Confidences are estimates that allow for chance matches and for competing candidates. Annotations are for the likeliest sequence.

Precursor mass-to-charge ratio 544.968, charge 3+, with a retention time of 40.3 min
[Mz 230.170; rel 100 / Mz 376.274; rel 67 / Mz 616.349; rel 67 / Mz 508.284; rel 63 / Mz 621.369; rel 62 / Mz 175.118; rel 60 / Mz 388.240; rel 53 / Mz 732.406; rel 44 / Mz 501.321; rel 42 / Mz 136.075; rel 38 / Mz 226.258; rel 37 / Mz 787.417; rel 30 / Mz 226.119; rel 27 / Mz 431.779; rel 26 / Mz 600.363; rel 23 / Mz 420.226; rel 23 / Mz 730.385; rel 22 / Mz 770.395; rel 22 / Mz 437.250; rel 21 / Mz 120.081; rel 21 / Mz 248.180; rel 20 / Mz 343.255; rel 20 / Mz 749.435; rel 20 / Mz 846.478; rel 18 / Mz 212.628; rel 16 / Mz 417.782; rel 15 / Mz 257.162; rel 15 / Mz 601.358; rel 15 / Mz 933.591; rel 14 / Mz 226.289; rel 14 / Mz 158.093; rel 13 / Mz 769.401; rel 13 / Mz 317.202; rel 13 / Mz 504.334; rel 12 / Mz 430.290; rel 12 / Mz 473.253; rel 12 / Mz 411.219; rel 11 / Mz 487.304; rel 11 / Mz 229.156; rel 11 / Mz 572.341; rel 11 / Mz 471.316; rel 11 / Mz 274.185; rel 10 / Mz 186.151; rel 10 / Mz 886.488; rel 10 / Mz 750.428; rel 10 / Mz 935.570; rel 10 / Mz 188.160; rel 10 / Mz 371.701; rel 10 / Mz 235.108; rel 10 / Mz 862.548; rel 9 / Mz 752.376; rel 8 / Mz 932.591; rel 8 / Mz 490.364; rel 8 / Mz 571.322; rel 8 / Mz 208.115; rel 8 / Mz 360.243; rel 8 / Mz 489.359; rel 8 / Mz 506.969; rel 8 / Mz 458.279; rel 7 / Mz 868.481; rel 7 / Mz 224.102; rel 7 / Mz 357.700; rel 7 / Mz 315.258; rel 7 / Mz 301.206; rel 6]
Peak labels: 175.118 y1 | 274.185 y2 | 437.250 y3 | 508.284 y4 | 621.369 y5 | 749.435 y6 | 846.478 y7 | 317.202 b1 | 388.240 b2 | 501.321 b3 | 616.349 b4 | 730.385 b5 | 787.417 b6 | 158.093 y1-NH3 | 257.162 y2-NH3 | 420.226 y3-NH3 | 732.406 y6-NH3 | 886.488 y8-NH3 | 769.401 b6-H2O | 770.395 b6-NH3 | 360.243 a2 | 226.119 internal-PQ | 235.108 internal-AY | 136.075 imm Y | 230.170 whole tag
Top hit: (+229.16)-SALDNGPQIAYVR - 0.99
Mods: a TMT 6/10/11-plex tag on the N-terminus
Chemical formula: C69[13C]4H118N19[15N]O22
Precursor neutral mass: 1631.882 Da
Order taken from the database: none

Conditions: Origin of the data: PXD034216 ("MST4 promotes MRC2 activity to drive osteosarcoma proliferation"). Organism(s): Homo sapiens. Proteolysis: trypsin. The instrument in this experiment was Orbitrap Fusion; ions were fragmented by HCD.